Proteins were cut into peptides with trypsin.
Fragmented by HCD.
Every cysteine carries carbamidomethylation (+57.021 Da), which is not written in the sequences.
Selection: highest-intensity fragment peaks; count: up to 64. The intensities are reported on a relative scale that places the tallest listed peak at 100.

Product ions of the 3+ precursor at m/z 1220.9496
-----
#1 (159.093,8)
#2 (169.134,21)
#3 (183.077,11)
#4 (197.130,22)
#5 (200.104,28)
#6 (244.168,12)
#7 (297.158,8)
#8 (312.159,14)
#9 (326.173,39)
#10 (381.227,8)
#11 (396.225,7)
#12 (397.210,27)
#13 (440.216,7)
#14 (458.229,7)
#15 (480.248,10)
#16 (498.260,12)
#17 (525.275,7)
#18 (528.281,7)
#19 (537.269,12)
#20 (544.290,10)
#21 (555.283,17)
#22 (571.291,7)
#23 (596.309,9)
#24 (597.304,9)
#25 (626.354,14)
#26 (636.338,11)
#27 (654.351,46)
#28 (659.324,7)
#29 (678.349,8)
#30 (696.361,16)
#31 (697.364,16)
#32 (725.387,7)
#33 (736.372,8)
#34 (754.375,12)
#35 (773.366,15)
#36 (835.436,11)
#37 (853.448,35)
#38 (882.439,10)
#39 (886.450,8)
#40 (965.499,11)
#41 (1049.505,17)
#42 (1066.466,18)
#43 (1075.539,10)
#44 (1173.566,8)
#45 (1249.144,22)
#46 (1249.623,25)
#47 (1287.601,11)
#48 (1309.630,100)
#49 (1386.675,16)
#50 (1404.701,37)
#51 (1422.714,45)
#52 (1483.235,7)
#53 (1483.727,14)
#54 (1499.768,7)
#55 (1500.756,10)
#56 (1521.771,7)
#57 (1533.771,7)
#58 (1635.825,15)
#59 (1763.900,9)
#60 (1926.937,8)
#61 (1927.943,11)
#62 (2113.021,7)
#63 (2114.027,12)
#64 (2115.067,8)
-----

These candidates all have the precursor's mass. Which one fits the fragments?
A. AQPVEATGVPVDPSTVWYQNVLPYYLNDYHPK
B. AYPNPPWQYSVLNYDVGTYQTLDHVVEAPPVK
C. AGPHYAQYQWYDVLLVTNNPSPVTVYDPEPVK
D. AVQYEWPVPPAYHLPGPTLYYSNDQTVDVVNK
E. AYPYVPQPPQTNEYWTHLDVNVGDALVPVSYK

Answer A: AQPVEATGVPVDPSTVWYQNVLPYYLNDYHPK.

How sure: 0.99
Fragment annotation: Imm-W at 159.093, int. PV-CO at 169.134, b2-NH3 at 183.077, int. PV at 197.130, b2 at 200.104, y2 at 244.168, b3 at 297.158, int. PVD at 312.159, int. PVE at 326.173, y3 at 381.227, b4 at 396.225, int. PVEA at 397.210, int. PVEAT at 498.260, b5 at 525.275, y4 at 544.290, int. PVEATG at 555.283, int. PSTVW at 571.291, b6 at 596.309, y5 at 659.324, b7 at 697.364, b8-H2O at 736.372, b8 at 754.375, y6 at 773.366, b9-H2O at 835.436, b9 at 853.448, y14^2 at 882.439, y7 at 886.450, y8 at 1049.505, y20^2 at 1249.144, y10 at 1309.630, y23^2 at 1404.701, y11 at 1422.714, y12 at 1521.771, y13 at 1635.825, y14 at 1763.900, y15 at 1926.937, y15 iso1 at 1927.943, y16 at 2113.021, y16 iso1 at 2114.027